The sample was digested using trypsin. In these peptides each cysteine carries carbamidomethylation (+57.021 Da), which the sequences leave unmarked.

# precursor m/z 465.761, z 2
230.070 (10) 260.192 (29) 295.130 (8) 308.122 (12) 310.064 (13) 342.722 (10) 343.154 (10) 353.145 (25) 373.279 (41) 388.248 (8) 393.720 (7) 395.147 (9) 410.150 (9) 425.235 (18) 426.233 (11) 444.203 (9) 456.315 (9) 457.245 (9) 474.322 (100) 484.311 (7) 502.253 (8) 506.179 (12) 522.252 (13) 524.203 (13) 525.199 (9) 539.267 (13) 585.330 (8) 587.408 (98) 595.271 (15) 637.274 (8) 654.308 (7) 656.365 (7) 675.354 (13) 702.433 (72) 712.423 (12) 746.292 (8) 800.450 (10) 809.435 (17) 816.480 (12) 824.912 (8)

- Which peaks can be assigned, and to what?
  260.19 y2, 373.28 y3, 474.32 y4, 587.41 y5, 702.43 y6, 816.48 y7, 456.32 y4-H2O, 342.72 y6-H2O^2+, 654.31 b6-NH3, 457.25 p-NH3^2+, 444.20 int. NDIT

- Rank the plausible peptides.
  NNDITLLK, 99%

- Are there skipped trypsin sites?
  None were missed.

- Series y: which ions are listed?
  y2, y3, y4, y5, y6 and y7.

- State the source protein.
  Chymotrypsinogen B2 (CTRB2, Q6GPI1, Homo sapiens), residues 118 to 125 (shared; other genes: 2).